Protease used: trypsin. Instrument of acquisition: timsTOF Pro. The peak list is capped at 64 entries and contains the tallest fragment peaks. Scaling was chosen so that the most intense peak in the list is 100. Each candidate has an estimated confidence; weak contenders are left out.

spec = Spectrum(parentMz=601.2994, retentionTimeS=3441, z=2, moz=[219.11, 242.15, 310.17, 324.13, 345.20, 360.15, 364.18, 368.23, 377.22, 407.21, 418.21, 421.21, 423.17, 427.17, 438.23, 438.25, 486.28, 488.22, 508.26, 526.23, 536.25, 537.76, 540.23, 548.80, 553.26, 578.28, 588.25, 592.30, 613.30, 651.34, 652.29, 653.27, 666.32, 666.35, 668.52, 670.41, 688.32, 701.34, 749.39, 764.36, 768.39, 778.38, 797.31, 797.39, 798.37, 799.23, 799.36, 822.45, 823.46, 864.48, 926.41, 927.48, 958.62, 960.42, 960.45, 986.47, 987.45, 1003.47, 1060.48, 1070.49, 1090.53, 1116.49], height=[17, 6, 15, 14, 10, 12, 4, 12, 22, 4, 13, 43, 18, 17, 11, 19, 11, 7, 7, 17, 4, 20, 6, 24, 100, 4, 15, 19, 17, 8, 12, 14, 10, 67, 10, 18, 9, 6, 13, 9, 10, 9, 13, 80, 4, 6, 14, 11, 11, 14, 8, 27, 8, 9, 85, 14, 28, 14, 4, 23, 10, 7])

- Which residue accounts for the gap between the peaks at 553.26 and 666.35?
  Spacing 113.09 -> leucine or isoleucine (L/I), residue mass 113.08.

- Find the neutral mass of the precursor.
  Applying (m/z − 1.00728) × 2 yields 1200.584 Da.

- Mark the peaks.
  310.17 [y2]; 438.23 [y3]; 553.26 [y4]; 666.35 [y5]; 797.39 [y6]; 960.45 [y7]; 242.15 [b3]; 536.25 [b5]; 764.36 [b7]; 421.21 [y3-NH3]; 508.26 [a5]; 592.30 [parent-H2O++]; 488.22 [MIDQ internal]

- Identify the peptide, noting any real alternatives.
  AGLYMIDQYK [99%]

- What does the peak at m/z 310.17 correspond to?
  mz=310.17; ion=y2; description=the last 2 residues (YK), charge 1+